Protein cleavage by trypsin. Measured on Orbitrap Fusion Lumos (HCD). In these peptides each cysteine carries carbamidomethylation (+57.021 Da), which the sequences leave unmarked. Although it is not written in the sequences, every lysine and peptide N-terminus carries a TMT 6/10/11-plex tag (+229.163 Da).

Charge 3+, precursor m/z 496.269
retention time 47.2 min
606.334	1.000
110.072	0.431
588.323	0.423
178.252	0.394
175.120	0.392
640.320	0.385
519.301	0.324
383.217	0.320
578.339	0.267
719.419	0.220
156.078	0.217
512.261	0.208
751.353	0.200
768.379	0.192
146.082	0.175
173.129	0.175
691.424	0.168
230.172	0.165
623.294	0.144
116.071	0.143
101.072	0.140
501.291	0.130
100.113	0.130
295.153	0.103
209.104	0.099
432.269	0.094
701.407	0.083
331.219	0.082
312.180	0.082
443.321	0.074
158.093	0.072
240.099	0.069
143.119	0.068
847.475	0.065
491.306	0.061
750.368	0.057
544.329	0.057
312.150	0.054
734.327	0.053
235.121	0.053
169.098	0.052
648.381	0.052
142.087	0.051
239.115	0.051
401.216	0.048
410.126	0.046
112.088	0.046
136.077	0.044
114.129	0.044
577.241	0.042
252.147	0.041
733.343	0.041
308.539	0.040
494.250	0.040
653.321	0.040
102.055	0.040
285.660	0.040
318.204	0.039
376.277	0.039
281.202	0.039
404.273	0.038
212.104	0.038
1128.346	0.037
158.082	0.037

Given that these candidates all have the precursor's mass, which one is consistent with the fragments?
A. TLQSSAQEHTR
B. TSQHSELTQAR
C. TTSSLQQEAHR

Final answer: C, TTSSLQQEAHR.

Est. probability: 0.99
Assigned peaks: 101.07 (Imm-Q), 102.06 (Imm-E), 110.07 (Imm-H), 112.09 (Imm-R-NH3), 158.09 (y1-NH3), 175.12 (y1), 209.10 (internal-AH), 230.17 (intact tag), 295.15 (y2-NH3), 312.15 (y5-NH3^2), 312.18 (y2), 331.22 (b1), 383.22 (y3), 404.27 (a2), 432.27 (b2), 491.31 (a3), 494.25 (y4-H2O), 501.29 (b3-H2O), 512.26 (y4), 519.30 (b3), 578.34 (a4), 588.32 (b4-H2O), 606.33 (b4), 623.29 (y5-NH3), 640.32 (y5), 691.42 (a5), 701.41 (b5-H2O), 719.42 (b5), 750.37 (y6-H2O), 751.35 (y6-NH3), 768.38 (y6), 847.48 (b6)